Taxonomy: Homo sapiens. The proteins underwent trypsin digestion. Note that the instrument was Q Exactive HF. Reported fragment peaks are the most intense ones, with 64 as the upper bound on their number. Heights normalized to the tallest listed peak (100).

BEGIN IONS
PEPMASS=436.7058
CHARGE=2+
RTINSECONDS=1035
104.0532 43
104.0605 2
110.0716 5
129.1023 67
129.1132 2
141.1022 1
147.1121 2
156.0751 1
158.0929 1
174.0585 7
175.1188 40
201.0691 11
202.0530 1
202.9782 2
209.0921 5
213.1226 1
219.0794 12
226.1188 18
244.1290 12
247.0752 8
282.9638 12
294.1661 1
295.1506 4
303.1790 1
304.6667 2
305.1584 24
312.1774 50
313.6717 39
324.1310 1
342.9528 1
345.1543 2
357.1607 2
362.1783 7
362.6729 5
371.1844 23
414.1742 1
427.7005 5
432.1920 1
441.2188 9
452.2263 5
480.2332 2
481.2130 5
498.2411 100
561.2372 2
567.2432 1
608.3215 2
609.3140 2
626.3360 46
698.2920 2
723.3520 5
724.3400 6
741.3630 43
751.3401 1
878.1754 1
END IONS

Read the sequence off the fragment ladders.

The precursor sits at m/z 436.7058 with charge 2+, so the neutral mass is 871.397 Da.

For the y series, read from the C-terminus and start from water plus a proton (19.018):
y1 175.1188: +156.1010 = R
y2 312.1774: +137.0586 = H
y3 441.2188: +129.0414 = E
y4 498.2411: +57.0223 = G
y5 626.3360: +128.0949 = K
y6 741.3630: +115.0270 = D
Remaining mass between the last y ion and MH+: 131.04 = M

b ions: N-terminus first, starting mass one proton (1.007):
b2 247.0752: +246.0679 = perhaps D + M (order unknown)
b4 432.1920: +185.1168 = perhaps G + K (order unknown)
b5 561.2372: +129.0452 = E
b6 698.2920: +137.0548 = H
Delta mass, final b ion to full peptide (MH+ minus water): 156.10 = R

For the matched peptide, MDKGEHR, the calculated mass is 871.397 Da.

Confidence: high, 99%
Peak assignments: 498.2411 [y4] | 312.1774 [y2] | 626.3360 [y5] | 741.3630 [y6] | 104.0532 [immonium M] | 175.1188 [y1] | 313.6717 [y5++] | 305.1584 [y5-NH3++] | 371.1844 [y6++] | 244.1290 [int. DK] | 219.0794 [a2] | 441.2188 [y3] | 247.0752 [b2] | 362.1783 [y6-H2O++] | 724.3400 [y6-NH3] | 481.2130 [y4-NH3] | 452.2263 [int. KGEH] | 362.6729 [y6-NH3++] | 427.7005 [p-H2O++] | 110.0716 [immonium H] | 723.3520 [y6-H2O] | 295.1506 [y2-NH3] | 129.1132 [immonium R] | 609.3140 [y5-NH3] | 561.2372 [b5] | 698.2920 [b6] | 304.6667 [y5-H2O++] | 480.2332 [y4-H2O] | 357.1607 [b3-H2O] | 608.3215 [y5-H2O] | 158.0929 [y1-NH3] | 294.1661 [y2-H2O] | 432.1920 [b4] | 324.1310 [int. GEH]